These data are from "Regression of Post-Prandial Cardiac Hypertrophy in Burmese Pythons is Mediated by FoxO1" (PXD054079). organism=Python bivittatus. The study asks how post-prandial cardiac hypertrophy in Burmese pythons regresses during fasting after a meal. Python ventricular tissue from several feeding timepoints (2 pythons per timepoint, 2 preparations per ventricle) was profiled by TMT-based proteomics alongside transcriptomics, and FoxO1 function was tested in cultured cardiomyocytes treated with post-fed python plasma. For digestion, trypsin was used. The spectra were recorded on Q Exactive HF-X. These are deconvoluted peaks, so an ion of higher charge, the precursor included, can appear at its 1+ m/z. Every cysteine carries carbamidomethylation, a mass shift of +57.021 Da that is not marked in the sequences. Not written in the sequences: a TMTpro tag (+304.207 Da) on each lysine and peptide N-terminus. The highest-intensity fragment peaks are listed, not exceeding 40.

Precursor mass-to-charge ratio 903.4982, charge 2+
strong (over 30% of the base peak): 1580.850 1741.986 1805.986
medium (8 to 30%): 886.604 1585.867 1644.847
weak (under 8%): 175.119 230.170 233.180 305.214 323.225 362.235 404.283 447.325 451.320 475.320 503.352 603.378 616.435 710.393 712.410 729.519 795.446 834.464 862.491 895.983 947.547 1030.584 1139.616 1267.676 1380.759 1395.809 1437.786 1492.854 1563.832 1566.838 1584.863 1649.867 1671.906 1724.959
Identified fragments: y(1)+ at 175.119 | cleaved tag at 305.214 | b(1)+ at 362.235 | a(2)+ at 447.325 | b(2)+ at 475.320 | b(3)+ at 603.378 | y(6)+ at 712.410 | y(7)-CH4SO+ at 795.446 | b(6)+ at 834.464 | b(7)+ at 947.547 | b(8)-CH4SO+ at 1030.584 | y(11)-CH4SO+ at 1139.616 | y(12)-CH4SO+ at 1267.676 | y(13)-CH4SO+ at 1380.759 | prec+ at 1805.986
Interpretation: GIQGSSLM[+15.9949]PVNVQR
Confidence: good
Mods: oxidation on M8; Intensity explained: 27%; Cleavages seen: 7 of 13; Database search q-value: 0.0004; Protein match: Plexin-B1 isoform X1 (LOC103058227, A0A9F5J214); Organism: Python bivittatus; Neutral mass: 1804.982 Da; Stretches of unproven order: G4-S6, P9-Q13